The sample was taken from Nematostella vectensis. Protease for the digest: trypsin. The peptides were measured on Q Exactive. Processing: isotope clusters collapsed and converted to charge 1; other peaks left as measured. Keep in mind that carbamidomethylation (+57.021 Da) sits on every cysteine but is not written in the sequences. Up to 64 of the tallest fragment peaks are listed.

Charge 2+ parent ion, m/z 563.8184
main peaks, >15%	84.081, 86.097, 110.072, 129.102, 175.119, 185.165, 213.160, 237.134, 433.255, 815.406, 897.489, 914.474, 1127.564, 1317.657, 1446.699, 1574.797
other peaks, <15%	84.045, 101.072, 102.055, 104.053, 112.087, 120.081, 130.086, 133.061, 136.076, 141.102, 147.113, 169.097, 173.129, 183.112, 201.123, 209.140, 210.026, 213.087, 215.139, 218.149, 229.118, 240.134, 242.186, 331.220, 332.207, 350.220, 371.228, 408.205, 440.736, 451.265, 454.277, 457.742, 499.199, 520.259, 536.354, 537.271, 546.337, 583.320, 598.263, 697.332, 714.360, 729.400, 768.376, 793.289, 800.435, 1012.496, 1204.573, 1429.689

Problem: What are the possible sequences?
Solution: VIVTMEHVAK
P(correct): 0.99

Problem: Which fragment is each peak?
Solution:
147.113,y1
218.149,y2
454.277,y4
583.320,y5
714.360,y6
815.406,y7
408.205,y7++
914.474,y8
457.742,y8++
213.160,b2
129.102,y1-H2O
130.086,y1-NH3
201.123,y2-NH3
697.332,y6-NH3
185.165,a2
209.140,int. HV-CO
237.134,int. HV
499.199,int. TMEH
84.045,immonium E-H2O
84.081,immonium K-NH3
86.097,immonium L/I
102.055,immonium E
104.053,immonium M
110.072,immonium H